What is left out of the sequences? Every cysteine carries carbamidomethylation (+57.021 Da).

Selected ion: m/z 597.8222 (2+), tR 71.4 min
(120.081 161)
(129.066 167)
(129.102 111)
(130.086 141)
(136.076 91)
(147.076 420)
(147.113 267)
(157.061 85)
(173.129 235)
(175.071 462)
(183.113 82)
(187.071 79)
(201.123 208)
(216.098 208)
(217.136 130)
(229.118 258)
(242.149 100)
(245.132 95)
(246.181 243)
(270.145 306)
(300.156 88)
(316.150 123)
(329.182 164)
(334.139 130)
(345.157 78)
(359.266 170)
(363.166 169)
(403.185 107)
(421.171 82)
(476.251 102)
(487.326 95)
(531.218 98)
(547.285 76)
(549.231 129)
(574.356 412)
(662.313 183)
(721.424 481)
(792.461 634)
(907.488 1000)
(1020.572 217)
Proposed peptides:
  SSLDAFSQIVK (confidence 99%)
PTMs: none; Theoretical neutral mass: 1193.6292 Da; Precursor error: +0.5 ppm; Cleavages seen: 9 of 10; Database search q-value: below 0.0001; Measured neutral mass: 1193.630 Da; Order taken from the database: none
What each peak is: 907.488 [y8+]; 792.461 [y7+]; 721.424 [y6+]; 175.071 [b2+]; 147.076 [a2+]; 574.356 [y5+]; 270.145 [b3-H2O+]; 147.113 [y1+]; 229.118 [internal LD]; 246.181 [y2+]; 173.129 [internal SL-CO]; 1020.572 [y9+]; 201.123 [internal SL]; 216.098 [internal SQ]; 359.266 [y3+]; 363.166 [internal FSQ]; 329.182 [internal SQI]; 120.081 [imm F]; 130.086 [y1-NH3+]; 334.139 [internal DAF]; 316.150 [internal SLD]; 129.102 [y1-H2O+]; 403.185 [b4+]; 476.251 [internal FSQI]; 242.149 [internal QI]; 487.326 [y4+]; 300.156 [internal LDA]; 157.061 [b2-H2O+]; 421.171 [internal DAFS]; 183.113 [internal SL-H2O]; 187.071 [internal DA]; 345.157 [internal FSQ-H2O]

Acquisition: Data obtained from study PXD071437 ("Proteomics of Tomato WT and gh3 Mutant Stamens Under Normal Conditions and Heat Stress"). Species sampled: Solanum lycopersicum. Recorded for this sample: strain: Micro-Tom; material: stamens from 10 mm floral buds. The protease here was trypsin. Acquired on Q Exactive.